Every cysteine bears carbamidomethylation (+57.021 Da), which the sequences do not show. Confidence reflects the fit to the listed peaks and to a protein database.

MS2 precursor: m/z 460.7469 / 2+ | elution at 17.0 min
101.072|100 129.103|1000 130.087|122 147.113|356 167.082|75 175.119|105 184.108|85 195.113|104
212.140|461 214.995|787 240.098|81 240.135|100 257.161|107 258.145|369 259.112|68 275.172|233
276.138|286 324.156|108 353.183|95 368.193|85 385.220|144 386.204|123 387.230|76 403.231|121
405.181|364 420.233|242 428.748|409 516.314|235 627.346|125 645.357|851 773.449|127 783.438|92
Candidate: M[Oxidation]KEIQQK
ID confidence: 99%
Mods: oxidation on M1
Elemental formula: C38H69N11O13S
Theoretical neutral mass: 919.4797 Da
Error: -0.5 ppm
Matched intensity: 74%
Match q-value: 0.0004
Residues the ladder does not order: none
Identified fragments:
- y1-H2O, 129.103
- y5, 645.357
- b2-CH4SO, 212.140
- precursor-CH4SO(2+), 428.748
- y2-NH3, 258.145
- b3, 405.181
- y1, 147.113
- b2, 276.138
- y4, 516.314
- y2, 275.172
- y3-H2O, 385.220
- y6, 773.449
- y5-H2O, 627.346
- y3-NH3, 386.204
- y1-NH3, 130.087
- y3, 403.231
- y2-H2O, 257.161
- imm(Q), 101.072
- y6(2+), 387.230
- b2-NH3, 259.112

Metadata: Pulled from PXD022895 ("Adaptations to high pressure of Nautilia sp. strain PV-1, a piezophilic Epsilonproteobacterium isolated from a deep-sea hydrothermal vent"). organism=Nautilia sp. PV-1. Recorded for this sample: strain: PV-1; material: cells; genome: NZ_CP026530. Digestion enzyme: trypsin. Data acquired on Q Exactive HF.